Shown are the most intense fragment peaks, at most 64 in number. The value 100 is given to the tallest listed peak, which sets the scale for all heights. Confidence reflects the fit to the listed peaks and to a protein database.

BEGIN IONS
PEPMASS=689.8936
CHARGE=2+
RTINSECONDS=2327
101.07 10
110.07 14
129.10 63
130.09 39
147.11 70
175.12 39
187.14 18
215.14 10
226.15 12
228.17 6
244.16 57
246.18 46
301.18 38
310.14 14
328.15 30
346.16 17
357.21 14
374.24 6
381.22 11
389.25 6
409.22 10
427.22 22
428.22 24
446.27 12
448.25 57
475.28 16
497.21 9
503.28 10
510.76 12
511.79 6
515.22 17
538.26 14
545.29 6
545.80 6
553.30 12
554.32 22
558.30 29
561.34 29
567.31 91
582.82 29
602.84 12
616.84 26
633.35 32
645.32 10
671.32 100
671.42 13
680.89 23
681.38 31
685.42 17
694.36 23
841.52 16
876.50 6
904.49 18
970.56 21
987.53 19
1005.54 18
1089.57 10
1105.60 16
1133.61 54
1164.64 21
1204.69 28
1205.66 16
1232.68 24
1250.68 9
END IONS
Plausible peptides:
  LTGHERPLTQVK: 0.99
Formula: C60H103N19O18
Mass error: -0.1 ppm
Intensity explained: 62%
Backbone bonds with an ion: 10 of 11
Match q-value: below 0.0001
From protein: Eukaryotic translation initiation factor 3 subunit I (TIF34, P40217)
Residues: 6-17
Measured neutral mass: 1377.773 Da
Residues the ladder does not order: P7-L8
Annotation: 567.31 b(10)(2+); 147.11 y(1); 129.10 y(1)-H2O; 244.16 a(3); 1133.61 b(10); 246.18 y(2); 130.09 y(1)-NH3; 633.35 y(11)(2+); 681.38 parent-NH3(2+); 558.30 b(10)-H2O(2+); 582.82 y(10)(2+); 616.84 b(11)(2+); 1232.68 b(11); 680.89 parent-H2O(2+); 694.36 b(6); 554.32 y(9)(2+); 1164.64 y(10); 970.56 y(8); 987.53 b(9)-H2O; 187.14 a(2); 904.49 b(8); 1005.54 b(9); 685.42 y(6); 841.52 y(7); 475.28 y(4); 357.21 y(3)-NH3; 110.07 immonium H; 538.26 b(5); 381.22 a(4); 409.22 b(4); 215.14 b(2); 101.07 immonium Q; 503.28 b(9)(2+); 545.80 y(9)-NH3(2+); 228.17 y(2)-H2O; 374.24 y(3); 876.50 a(8)

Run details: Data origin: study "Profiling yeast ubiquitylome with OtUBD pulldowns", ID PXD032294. Origin (species): Saccharomyces cerevisiae. Sample conditions: material: whole cell lysate, affinity pulldown eluate; medium: YPD; time: mid-exponential phase. The proteins underwent trypsin digestion. Spectrometer: Q Exactive.